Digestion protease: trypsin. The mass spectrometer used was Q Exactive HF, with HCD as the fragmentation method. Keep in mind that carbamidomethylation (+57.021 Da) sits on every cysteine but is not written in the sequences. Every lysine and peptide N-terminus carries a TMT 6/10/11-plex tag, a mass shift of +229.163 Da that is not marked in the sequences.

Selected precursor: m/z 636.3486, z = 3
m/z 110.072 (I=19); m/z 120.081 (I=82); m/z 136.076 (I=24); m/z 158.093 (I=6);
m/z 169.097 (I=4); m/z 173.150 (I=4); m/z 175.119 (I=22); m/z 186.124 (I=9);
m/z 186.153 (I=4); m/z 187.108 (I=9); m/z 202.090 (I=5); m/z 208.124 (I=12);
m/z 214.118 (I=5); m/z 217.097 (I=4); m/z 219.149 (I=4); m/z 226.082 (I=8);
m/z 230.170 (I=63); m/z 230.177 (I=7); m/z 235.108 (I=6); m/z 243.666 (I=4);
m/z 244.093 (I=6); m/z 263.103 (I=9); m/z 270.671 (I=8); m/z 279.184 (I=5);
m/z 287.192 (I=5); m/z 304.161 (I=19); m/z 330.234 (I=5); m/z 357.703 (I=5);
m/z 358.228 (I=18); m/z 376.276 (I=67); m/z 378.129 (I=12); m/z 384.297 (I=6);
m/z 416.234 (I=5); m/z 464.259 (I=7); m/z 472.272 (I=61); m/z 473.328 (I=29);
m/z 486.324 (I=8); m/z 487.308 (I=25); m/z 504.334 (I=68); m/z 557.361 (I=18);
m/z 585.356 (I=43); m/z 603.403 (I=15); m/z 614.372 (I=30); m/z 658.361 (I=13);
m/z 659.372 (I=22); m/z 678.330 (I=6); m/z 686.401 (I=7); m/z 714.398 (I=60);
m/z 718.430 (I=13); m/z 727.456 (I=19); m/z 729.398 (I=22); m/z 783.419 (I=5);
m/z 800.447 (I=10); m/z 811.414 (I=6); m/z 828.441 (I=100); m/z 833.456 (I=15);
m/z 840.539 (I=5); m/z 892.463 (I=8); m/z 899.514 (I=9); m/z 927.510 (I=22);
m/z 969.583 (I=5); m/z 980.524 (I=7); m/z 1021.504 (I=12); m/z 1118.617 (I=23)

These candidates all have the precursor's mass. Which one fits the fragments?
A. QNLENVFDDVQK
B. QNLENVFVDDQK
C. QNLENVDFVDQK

Choice A (QNLENVFDDVQK). b and y ions matched in the spectrum: 12 for A, 10 for B and 10 for C.

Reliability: 99%
Interpreted peaks: 120.081 F immonium | 186.124 internal-NV-28 | 214.118 internal-NV | 226.082 internal-EN-18 | 230.170 intact tag | 235.108 internal-FD-28 | 244.093 internal-EN | 263.103 internal-FD | 330.234 a(1) | 358.228 b(1) | 376.276 y(1) | 378.129 internal-FDD | 472.272 b(2) | 486.324 y(2)-18 | 487.308 y(2)-17 | 504.334 y(2) | 557.361 a(3) | 585.356 b(3) | 603.403 y(3) | 686.401 a(4) | 714.398 b(4) | 718.430 y(4) | 800.447 a(5) | 811.414 b(5)-17 | 828.441 b(5) | 833.456 y(5) | 899.514 a(6) | 927.510 b(6) | 980.524 y(6)